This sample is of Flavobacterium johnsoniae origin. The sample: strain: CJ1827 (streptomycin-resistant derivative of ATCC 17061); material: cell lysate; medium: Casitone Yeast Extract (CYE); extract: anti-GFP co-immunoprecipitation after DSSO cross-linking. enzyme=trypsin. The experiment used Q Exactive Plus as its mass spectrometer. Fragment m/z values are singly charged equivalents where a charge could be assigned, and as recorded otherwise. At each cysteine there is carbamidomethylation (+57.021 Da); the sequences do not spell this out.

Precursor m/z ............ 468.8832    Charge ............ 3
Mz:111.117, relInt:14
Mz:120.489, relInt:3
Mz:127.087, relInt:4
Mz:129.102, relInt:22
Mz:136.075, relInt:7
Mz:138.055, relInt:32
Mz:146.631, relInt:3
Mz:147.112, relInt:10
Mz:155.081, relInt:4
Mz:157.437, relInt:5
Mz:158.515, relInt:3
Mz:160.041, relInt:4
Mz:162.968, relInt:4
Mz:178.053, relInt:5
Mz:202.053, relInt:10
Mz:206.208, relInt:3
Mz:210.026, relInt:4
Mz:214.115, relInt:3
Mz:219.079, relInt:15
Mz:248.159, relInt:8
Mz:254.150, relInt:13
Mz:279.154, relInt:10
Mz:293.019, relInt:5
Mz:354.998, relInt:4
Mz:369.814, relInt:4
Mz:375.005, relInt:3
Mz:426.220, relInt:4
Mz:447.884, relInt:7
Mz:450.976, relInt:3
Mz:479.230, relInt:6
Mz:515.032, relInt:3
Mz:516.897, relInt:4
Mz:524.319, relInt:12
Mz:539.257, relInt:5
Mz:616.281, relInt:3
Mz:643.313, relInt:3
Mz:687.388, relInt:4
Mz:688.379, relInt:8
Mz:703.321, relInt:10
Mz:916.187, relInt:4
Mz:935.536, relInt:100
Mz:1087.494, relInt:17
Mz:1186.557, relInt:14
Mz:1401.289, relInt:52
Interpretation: AM(ox)VGNNVSHAM(ox)NK [0.99]
Modifications: oxidation on M2 and oxidation on M11 | Chemical formula: C55H93N19O20S2 | Error: -0.6 ppm | Matched intensity: 26% | Bonds covered: 6 of 12 | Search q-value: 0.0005 | From protein: Large ribosomal subunit protein bL28 (rpmB, A5F9Z1) | Location: 12-24 | Species: Flavobacterium johnsoniae | Stretches of unproven order: A1-M2, G4-V7, A10-N12
Assigned peaks: 129.102 = y1-H2O | 147.112 = y1 | 155.081 = b2-CH4SO | 219.079 = b2 | 254.150 = b3-CH4SO | 479.230 = y4 | 539.257 = b6-CH4SO | 616.281 = y5 | 703.321 = y6 | 1087.494 = y10 | 1186.557 = y11